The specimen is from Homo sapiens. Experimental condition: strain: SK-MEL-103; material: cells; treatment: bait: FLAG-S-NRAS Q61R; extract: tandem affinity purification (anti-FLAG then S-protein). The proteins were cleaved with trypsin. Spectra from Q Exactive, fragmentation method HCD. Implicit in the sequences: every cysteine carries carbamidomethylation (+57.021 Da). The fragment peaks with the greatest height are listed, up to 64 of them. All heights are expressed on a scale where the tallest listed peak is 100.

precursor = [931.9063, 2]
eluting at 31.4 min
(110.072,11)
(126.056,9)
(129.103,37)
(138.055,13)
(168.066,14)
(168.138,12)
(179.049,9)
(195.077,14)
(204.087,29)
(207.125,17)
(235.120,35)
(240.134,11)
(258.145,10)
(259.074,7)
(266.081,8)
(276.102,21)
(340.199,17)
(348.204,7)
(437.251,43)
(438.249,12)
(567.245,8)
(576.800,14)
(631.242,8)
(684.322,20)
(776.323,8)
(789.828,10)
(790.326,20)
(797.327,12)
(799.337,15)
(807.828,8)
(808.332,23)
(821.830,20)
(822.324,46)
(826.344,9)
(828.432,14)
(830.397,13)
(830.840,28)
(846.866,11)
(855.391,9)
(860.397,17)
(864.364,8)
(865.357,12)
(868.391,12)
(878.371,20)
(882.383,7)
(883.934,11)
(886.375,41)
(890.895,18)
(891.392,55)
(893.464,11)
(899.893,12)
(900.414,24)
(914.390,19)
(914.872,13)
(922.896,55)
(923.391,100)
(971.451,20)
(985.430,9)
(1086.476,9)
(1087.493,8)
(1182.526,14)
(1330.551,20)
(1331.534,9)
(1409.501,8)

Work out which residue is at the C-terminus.
A, alanine.

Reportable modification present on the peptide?
Yes, this peptide has oxidation on M2.

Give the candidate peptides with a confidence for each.
  QM[Oxidation]EKDETVSDCSPHIA (prob. 99%)

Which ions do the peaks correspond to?
110.072  imm. H
207.125  int(PH-CO)
235.120  int(PH)
240.134  int(EK-H2O)
258.145  int(EK)
259.074  b2-NH3
276.102  b2
340.199  y3
348.204  int(PHI)
437.251  y4
631.242  b5-NH3
684.322  y6
799.337  y7
821.830  b14-H2O²⁺
822.324  b14-NH3²⁺
830.840  b14²⁺
878.371  b7
886.375  y8
922.896  precursor-H2O²⁺
923.391  precursor-NH3²⁺
985.430  y9
1086.476  y10
1330.551  y12
1409.501  b12-NH3